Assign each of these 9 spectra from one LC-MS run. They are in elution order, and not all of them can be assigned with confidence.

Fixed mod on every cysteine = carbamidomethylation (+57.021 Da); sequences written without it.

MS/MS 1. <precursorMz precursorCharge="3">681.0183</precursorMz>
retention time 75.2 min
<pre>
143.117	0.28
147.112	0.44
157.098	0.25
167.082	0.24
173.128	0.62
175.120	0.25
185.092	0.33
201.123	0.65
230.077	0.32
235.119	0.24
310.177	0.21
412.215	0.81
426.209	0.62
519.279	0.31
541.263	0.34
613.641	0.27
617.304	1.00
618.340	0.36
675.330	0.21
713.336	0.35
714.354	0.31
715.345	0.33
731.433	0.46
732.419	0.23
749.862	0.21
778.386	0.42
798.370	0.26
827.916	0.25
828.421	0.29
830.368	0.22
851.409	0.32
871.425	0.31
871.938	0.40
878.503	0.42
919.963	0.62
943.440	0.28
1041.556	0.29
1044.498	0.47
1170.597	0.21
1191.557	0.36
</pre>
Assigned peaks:
* 147.112 = y(1)
* 173.128 = a(2)
* 201.123 = b(2)
* 412.215 = internal-PSVGA
* 519.279 = y(4)
* 541.263 = internal-PSVGAE
* 613.641 = y(16)+++
* 618.340 = y(5)
* 714.354 = y(11)++
* 731.433 = y(6)
* 749.862 = y(12)++
* 778.386 = y(13)++
* 827.916 = y(14)++
* 828.421 = y(14)++ iso1
* 871.425 = y(15)++
* 878.503 = y(7)
* 919.963 = y(16)++
* 1041.556 = y(8)
* 1170.597 = y(9)
Suggested sequence: VTPSVGAEQEYFLVDKEK as its M+2 isotope - 99%
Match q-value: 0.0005

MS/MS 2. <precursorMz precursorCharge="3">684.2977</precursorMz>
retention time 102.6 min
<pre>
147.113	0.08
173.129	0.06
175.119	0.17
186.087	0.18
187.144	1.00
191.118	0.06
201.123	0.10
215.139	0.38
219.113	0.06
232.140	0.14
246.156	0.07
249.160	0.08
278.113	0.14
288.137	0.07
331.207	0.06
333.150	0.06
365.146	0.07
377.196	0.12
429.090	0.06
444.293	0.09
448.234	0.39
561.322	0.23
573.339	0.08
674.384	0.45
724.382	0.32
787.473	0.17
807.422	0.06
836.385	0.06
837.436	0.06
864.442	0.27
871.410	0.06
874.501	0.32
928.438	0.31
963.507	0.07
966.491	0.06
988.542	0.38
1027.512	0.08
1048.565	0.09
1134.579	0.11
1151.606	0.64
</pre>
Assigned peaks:
* 175.119 = y(1)
* 186.087 = b(2)
* 246.156 = y(2)
* 377.196 = y(3)
* 448.234 = y(4)
* 561.322 = y(5)
* 724.382 = y(6)
* 807.422 = y(7)-CH4SO
* 864.442 = y(8)-CH4SO
* 871.410 = y(7)
* 928.438 = y(8)
* 963.507 = y(9)-CH4SO
* 1027.512 = y(9)
Suggested sequence: ANFQGECSEVGM[+15.9949]YLAMAR as its M+1 isotope - 55%; ANFEGECSEVGM[+15.9949]YLAMAR - 30%; none of these - 15%

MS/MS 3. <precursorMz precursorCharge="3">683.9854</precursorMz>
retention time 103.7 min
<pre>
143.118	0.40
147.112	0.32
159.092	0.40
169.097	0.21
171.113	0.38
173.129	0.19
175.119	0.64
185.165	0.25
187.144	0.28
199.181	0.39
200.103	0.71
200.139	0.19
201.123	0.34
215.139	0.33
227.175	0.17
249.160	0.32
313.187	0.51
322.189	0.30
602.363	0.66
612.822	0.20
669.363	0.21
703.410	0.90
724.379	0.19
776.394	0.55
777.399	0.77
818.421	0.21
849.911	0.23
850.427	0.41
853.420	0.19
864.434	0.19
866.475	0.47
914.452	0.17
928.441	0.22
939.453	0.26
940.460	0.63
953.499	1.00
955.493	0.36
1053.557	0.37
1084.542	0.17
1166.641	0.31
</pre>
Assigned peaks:
* 143.118 = a(2)
* 159.092 = immonium W
* 171.113 = b(2)
* 175.119 = y(1)
* 602.363 = y(5)
* 703.410 = y(6)
* 866.475 = y(7)
* 953.499 = y(8)
* 1084.542 = y(9)
Suggested sequence: VASWYDNEMSYTSQLVR as its M+1 isotope - 90%
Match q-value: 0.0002

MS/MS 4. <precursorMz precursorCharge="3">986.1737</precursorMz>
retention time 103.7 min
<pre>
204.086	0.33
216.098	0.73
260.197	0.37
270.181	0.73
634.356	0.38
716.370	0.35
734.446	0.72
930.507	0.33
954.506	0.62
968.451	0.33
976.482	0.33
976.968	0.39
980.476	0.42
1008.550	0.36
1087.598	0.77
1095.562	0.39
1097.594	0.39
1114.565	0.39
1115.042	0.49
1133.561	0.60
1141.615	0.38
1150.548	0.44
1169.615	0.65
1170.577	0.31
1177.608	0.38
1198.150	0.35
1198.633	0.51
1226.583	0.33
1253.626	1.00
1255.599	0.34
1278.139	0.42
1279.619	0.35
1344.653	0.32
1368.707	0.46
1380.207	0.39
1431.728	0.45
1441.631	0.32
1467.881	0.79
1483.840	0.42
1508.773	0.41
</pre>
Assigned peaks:
* 260.197 = y(2)
* 270.181 = b(3)
* 734.446 = y(13)++
* 1278.139 = y(22)++
* 1467.881 = y(13)
Suggested sequence: VVAMCDSNGYIYDPEGIKLDIVKDIK as its M+1 isotope - 55%; none of these - 45%

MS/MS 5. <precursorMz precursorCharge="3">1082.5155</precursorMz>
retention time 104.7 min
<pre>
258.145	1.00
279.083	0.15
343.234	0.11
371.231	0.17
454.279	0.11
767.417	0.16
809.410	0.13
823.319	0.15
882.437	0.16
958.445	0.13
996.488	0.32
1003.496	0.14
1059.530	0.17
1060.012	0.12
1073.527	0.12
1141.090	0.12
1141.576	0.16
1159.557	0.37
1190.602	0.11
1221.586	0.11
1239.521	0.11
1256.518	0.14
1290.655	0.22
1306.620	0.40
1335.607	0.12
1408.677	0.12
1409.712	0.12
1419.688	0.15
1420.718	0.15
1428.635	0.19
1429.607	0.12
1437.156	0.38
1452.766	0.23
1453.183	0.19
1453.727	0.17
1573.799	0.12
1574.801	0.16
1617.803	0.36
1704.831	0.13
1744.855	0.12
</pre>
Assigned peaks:
* 258.145 = b(3)
* 343.234 = a(4)
* 371.231 = b(4)
* 454.279 = y(4)
* 767.417 = y(7)
* 809.410 = y(14)++
* 882.437 = y(8)
* 996.488 = y(9)
* 1159.557 = y(10)
* 1306.620 = y(11)
* 1419.688 = y(12)
* 1428.635 = y(26)-NH3++
* 1437.156 = y(26)++
* 1617.803 = y(14)
* 1704.831 = y(15)
Suggested sequence: SGLLPYGNFEDASSTSPTLFYNDANQHVAK as its M+2 isotope - 90%
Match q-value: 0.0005

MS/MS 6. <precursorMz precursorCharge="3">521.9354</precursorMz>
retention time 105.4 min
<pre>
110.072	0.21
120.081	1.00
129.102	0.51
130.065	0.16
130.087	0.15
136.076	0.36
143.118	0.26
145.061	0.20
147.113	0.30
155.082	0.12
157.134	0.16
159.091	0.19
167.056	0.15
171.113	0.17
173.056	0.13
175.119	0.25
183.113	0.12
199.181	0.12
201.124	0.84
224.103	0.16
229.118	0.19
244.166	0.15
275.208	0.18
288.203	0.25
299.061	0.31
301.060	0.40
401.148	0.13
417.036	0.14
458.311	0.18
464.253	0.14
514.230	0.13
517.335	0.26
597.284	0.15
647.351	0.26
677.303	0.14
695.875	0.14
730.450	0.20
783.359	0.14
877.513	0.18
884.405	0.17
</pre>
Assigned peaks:
* 120.081 = immonium F
* 129.102 = y(1)-H2O
* 130.087 = y(1)-NH3
* 145.061 = a(2)
* 147.113 = y(1)
* 173.056 = b(2)
* 275.208 = y(2)
* 401.148 = internal-PGMD
* 464.253 = y(12)+++
* 517.335 = y(4)
* 647.351 = y(11)++
* 695.875 = y(12)++
* 730.450 = y(6)
* 877.513 = y(7)
Suggested sequence: DGPGMDLFNVLEKK as its M+1 isotope - 99%
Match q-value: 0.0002

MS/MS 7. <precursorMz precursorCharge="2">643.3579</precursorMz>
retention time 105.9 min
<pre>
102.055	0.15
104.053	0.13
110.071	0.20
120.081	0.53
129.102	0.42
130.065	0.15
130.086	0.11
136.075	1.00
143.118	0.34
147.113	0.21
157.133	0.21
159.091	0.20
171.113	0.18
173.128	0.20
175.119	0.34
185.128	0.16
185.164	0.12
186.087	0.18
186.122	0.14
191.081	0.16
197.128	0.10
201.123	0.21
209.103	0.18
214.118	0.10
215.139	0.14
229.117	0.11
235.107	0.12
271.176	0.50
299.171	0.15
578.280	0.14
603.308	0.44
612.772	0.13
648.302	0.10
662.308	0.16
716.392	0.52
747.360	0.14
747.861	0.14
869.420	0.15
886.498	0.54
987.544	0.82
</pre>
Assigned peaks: nothing assigned
Suggested sequence: unidentified

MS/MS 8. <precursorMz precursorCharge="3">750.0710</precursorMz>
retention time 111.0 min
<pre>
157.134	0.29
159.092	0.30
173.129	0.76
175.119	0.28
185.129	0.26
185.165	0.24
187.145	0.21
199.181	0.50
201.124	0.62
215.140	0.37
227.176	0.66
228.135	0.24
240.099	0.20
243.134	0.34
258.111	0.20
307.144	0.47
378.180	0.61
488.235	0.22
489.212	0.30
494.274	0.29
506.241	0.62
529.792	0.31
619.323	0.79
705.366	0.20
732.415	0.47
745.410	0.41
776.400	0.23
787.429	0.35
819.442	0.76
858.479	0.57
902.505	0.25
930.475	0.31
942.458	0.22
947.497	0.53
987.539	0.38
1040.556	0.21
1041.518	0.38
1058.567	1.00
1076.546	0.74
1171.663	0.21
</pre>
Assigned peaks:
* 157.134 = internal-AI-CO
* 173.129 = a(2)
* 185.129 = internal-AI
* 187.145 = internal-TL-CO
* 199.181 = internal-LL-CO
* 201.124 = b(2)
* 215.140 = internal-TL
* 227.176 = internal-LL
* 240.099 = internal-EQ-H2O
* 243.134 = internal-LE
* 258.111 = internal-EQ
* 307.144 = y(2)
* 378.180 = y(3)
* 489.212 = y(4)-NH3
* 494.274 = b(9)++
* 506.241 = y(4)
* 529.792 = b(10)++
* 619.323 = y(5)
* 732.415 = y(6)
* 745.410 = b(7)
* 819.442 = y(7)
* 930.475 = y(8)-NH3
* 947.497 = y(8)
* 987.539 = b(9)
* 1040.556 = b(10)-H2O
* 1058.567 = b(10)
* 1076.546 = y(9)
* 1171.663 = b(11)
Suggested sequence: SISKDTLLEAIEQSLIQACK as its M+1 isotope - 99%
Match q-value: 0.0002

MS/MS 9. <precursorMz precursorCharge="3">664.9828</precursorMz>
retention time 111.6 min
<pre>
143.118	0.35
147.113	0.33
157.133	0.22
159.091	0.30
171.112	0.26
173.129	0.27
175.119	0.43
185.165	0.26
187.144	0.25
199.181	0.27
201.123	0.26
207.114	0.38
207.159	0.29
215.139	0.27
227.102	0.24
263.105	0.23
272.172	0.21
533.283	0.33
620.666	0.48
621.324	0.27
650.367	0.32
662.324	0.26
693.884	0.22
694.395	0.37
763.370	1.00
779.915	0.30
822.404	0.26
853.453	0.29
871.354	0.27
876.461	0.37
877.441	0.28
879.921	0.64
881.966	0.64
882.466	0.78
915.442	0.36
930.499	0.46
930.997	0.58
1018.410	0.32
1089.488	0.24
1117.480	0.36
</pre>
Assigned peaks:
* 175.119 = y(1)
* 207.114 = a(2)
* 272.172 = y(2)
* 533.283 = y(4)
* 662.324 = y(5)
* 763.370 = y(6)
* 822.404 = y(13)++
* 871.354 = b(7)
* 876.461 = y(7)
* 879.921 = y(14)++
* 915.442 = y(15)++
* 1018.410 = b(8)
* 1089.488 = a(9)
* 1117.480 = b(9)
Suggested sequence: YADQEIEFVITEFNPR and a sodium ion in place of a proton (+21.982 Da), position not fixed by the fragments - 90%

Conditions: The digest was prepared with trypsin.